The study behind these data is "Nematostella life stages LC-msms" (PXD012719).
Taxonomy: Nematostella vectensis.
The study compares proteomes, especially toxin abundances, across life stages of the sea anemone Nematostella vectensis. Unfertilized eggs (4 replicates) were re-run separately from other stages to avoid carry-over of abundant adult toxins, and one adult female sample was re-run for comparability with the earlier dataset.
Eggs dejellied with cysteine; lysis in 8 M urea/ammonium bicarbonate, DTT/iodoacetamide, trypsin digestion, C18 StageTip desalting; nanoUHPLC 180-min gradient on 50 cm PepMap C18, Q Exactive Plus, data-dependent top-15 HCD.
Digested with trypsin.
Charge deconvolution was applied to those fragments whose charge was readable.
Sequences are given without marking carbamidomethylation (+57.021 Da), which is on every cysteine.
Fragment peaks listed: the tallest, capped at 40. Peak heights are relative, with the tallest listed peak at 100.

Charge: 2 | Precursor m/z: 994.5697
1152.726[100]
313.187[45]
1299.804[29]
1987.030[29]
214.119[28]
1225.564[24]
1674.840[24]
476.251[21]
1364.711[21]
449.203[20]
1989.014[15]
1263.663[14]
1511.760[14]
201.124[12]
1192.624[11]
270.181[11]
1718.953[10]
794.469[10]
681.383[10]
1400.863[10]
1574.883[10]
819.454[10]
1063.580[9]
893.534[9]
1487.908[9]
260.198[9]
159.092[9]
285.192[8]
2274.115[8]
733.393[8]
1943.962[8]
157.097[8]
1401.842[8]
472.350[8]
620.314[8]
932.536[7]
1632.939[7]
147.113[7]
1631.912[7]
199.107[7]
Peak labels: 147.113 [y1], 157.097 [b2], 260.198 [y2], 270.181 [b3], 472.350 [y4], 681.383 [int(PEVELL)], 1152.726 [y10], 1299.804 [y11], 1400.863 [y12], 1574.883 [y14], 1631.912 [y15], 1718.953 [y16]
Peptide matches:
* GVLSGSSTFPEVELLLVLK - confident
Monoisotopic mass: 1987.1241 Da; Precursor mass error: +0.4 ppm; Matched intensity: 35%; Bonds covered: 10 of 18; Order taken from the database: G1-V2, P10-L15, L16-V17